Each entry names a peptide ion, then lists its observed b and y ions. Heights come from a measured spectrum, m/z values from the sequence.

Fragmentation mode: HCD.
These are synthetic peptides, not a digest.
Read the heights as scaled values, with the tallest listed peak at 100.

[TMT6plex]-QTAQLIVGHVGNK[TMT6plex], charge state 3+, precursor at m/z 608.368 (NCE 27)
358.229 2 b1
376.276 6 y1
392.237 29 y5(2+)
420.748 24 y6(2+)
470.282 16 y7(2+)
490.319 9 y2
526.824 4 y8(2+)
530.314 4 b3
547.340 100 y3
589.348 68 b9(2+)
638.882 60 b10(2+)
646.409 45 y4
658.372 16 b4
667.393 9 b11(2+)
724.415 5 b12(2+)
733.438 3 y12(2+)
771.456 31 b5
783.467 9 y5
840.489 24 y6
884.540 23 b6
939.557 11 y7
983.609 20 b7
1040.630 29 b8
1052.641 2 y8

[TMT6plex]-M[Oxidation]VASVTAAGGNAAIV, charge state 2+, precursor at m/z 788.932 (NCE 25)
231.170 14 y2
547.311 14 b3
672.367 14 y8
733.412 57 b5
834.459 43 b6
905.496 71 b7
976.534 100 b8
1033.555 29 b9
1090.576 29 b10
1275.656 14 b12
1346.694 29 b13

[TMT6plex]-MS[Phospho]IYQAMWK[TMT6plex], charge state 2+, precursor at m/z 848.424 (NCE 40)
361.211 42 b1
376.276 100 y1
528.209 5 b2
562.355 47 y2
693.396 23 y3
764.433 23 y4
892.491 13 y5
1055.555 18 y6
1168.639 4 y7

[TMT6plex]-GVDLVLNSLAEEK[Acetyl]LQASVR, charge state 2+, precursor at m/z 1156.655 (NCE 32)
175.119 15 y1
274.187 4 y2
287.192 11 b1
361.219 6 y3
386.260 14 b2
432.257 10 y4
501.287 100 b3
560.315 9 y5
614.371 43 b4
673.399 10 y6
713.440 64 b5
826.524 27 b6
843.505 14 y7
940.567 16 b7
972.547 15 y8
1027.599 12 b8
1101.590 10 y9
1140.683 6 b9
1172.627 22 y10
1211.720 9 b10
1285.711 6 y11
1340.762 5 b11
1372.743 16 y12
1469.805 7 b12
1486.786 23 y13
1599.870 19 y14
1812.023 7 y16

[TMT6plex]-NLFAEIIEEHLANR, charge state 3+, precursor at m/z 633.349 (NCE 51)
175.119 31 y1
289.162 6 y2
305.675 4 y5(2+)
344.213 96 b1
360.199 20 y3
457.297 100 b2
473.283 22 y4
604.366 85 b3
610.342 13 y5
675.403 53 b4
721.375 2 y12(2+)
739.385 6 y6
804.445 43 b5
805.443 23 b12(2+)
868.427 5 y7
917.529 3 b6
981.511 3 y8

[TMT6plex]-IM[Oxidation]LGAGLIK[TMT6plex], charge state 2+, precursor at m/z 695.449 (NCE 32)
343.254 91 b1
376.276 100 y1
489.360 38 y2
490.290 28 b2
602.444 11 y3
603.374 27 b3
659.465 38 y4
660.395 8 b4
730.502 18 y5
731.432 14 b5
787.524 76 y6
900.608 37 y7
901.538 28 b7
1014.622 45 b8
1047.643 42 y8

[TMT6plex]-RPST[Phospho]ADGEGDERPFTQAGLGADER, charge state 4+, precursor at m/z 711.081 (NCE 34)
175.119 21 y1
285.682 4 b3(2+)
304.162 100 y2
376.189 3 b4(2+)
386.271 4 b1
469.221 12 b6(2+)
497.731 1 b7(2+)
527.568 2 b12(3+)
547.247 8 y5
562.253 4 b8(2+)
648.277 9 b10(2+)
660.331 2 y6
685.311 3 b16(3+)
709.363 5 y13(2+)
717.353 11 y7
727.997 5 b18(3+)
773.884 46 y14(2+)
788.390 6 y8
808.378 10 b21(3+)
846.720 3 b22(3+)
859.908 7 y16(2+)
916.448 2 y9
952.940 16 y18(2+)
1010.454 4 y19(2+)
1017.496 2 y10
1045.972 9 y20(2+)
1261.617 5 y12

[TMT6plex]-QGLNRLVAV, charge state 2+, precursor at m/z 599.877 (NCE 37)
118.086 7 y1
189.123 33 y2
358.229 47 b1
399.743 100 b5(2+)
415.250 27 b2
456.285 40 b6(2+)
505.819 67 b7(2+)
528.334 47 b3
541.338 47 b8(2+)
642.377 13 b4
841.525 33 y8

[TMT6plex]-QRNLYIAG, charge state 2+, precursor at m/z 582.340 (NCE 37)
147.076 12 y2
260.160 3 y3
358.229 3 b1
371.232 27 b4(2+)
452.764 100 b5(2+)
509.306 41 b6(2+)
514.330 2 b2
544.824 26 b7(2+)
628.373 5 b3
741.457 13 b4
806.452 3 y7
904.520 45 b5
1017.604 7 b6

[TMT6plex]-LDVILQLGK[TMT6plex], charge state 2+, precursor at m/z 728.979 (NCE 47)
343.254 13 b1
376.276 11 y1
433.297 21 y2
458.281 100 b2
546.381 13 y3
557.350 43 b3
670.434 26 b4
674.440 7 y4
783.518 11 b5
787.524 9 y5
900.608 2 y6
911.576 5 b6

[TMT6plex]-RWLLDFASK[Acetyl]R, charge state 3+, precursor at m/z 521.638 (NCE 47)
175.119 49 y1
193.639 17 b1(2+)
286.679 10 b2(2+)
343.221 12 b3(2+)
345.224 8 y2
386.271 30 b1
399.763 8 b4(2+)
432.257 26 y3
457.276 100 b5(2+)
503.294 28 y4
530.811 18 b6(2+)
566.329 9 b7(2+)
572.351 5 b2
650.362 54 y5
685.435 7 b3
765.389 22 y6
878.473 10 y7
913.546 17 b5
991.557 6 y8

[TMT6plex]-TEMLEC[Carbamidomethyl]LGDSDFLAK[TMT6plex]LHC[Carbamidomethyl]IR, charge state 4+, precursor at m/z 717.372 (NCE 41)
175.119 20 y1
288.203 4 y2
293.150 2 y4(2+)
331.218 8 b1
376.229 2 y7(3+)
448.234 12 y3
460.260 62 b2
528.321 6 y6(2+)
563.839 14 y7(2+)
585.293 12 y4
591.301 100 b3
620.381 11 y8(2+)
693.916 26 y9(2+)
698.377 11 y5
704.385 61 b4
751.429 6 y10(2+)
794.945 23 y11(2+)
833.428 58 b5
852.459 6 y12(2+)
880.969 33 y13(2+)
937.511 8 y14(2+)
993.458 12 b6
1017.527 3 y15(2+)
1055.635 4 y6
1126.672 6 y7
1239.756 2 y8